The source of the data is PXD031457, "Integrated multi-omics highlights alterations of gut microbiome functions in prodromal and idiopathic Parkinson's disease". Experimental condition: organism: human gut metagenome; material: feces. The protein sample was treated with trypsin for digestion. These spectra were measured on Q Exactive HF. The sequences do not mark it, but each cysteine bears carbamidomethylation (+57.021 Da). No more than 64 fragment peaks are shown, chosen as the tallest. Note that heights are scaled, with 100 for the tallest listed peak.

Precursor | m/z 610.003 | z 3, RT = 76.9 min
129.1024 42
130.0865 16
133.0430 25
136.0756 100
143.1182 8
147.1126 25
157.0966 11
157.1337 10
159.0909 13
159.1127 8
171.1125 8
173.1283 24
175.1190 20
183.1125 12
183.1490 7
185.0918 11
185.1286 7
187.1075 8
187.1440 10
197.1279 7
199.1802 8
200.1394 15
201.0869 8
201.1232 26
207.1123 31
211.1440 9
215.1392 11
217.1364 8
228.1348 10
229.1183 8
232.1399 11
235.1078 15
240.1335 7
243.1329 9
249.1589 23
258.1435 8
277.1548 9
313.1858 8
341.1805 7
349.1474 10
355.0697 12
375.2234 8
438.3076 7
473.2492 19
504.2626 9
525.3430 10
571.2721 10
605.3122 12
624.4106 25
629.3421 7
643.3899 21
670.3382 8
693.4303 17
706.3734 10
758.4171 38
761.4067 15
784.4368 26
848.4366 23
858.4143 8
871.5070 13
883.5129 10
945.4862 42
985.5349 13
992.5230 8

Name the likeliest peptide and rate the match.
{"KPLVSVCVPSGVTEVEK": "99%"}

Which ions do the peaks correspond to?
147.11 (y1), 375.22 (y3), 504.26 (y4), 605.31 (y5), 761.41 (y7), 848.44 (y8), 945.49 (y9), 473.25 (y9^2), 438.31 (b4), 525.34 (b5), 624.41 (b6), 784.44 (b7), 883.51 (b8), 129.10 (y1-18), 130.09 (y1-17), 258.14 (y2-18), 211.14 (b4-17^2), 341.18 (internal-VPSG), 571.27 (internal-PSGVTE), 133.04 (immonium C(cam))

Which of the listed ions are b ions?
b4, b5, b6, b7 and b8.

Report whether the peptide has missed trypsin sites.
Zero missed sites.